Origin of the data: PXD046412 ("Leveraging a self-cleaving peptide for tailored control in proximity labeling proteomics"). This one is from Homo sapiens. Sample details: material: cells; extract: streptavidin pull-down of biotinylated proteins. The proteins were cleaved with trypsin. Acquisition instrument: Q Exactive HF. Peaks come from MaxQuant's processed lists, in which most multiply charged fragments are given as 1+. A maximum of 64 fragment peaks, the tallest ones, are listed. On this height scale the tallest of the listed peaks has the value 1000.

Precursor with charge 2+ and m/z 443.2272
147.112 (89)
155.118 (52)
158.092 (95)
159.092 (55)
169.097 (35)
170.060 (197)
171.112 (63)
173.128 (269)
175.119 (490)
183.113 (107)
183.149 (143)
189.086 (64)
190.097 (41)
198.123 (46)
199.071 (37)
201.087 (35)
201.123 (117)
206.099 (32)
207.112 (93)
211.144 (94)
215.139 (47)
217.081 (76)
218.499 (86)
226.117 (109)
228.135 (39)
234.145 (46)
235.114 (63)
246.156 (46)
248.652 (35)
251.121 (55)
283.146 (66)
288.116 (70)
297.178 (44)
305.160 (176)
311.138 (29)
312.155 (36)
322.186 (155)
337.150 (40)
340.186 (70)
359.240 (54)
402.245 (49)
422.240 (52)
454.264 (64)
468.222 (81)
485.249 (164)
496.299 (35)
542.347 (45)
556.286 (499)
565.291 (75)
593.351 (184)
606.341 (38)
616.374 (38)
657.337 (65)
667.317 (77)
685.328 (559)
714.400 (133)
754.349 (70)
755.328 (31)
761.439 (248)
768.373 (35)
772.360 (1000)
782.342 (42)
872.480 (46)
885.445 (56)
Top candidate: LSEAYFR
Reliability: confident, 99%
Mods: none
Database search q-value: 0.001
Protein match: Sulfide:quinone oxidoreductase, mitochondrial (SQOR, Q9Y6N5)
Residues: 211-217
Specificity: one end was not made by the enzyme
Ion assignments:
158.092 y1-NH3
173.128 a2
175.119 y1
183.113 b2-H2O
189.086 int SE-CO
199.071 int SE-H2O
201.087 int EA
201.123 b2
217.081 int SE
288.116 int SEA
305.160 y2-NH3
311.138 int YF
312.155 b3-H2O
322.186 y2
468.222 y3-NH3
485.249 y3
556.286 y4
667.317 y5-H2O
685.328 y5
754.349 y6-H2O
755.328 y6-NH3
772.360 y6
885.445 precursor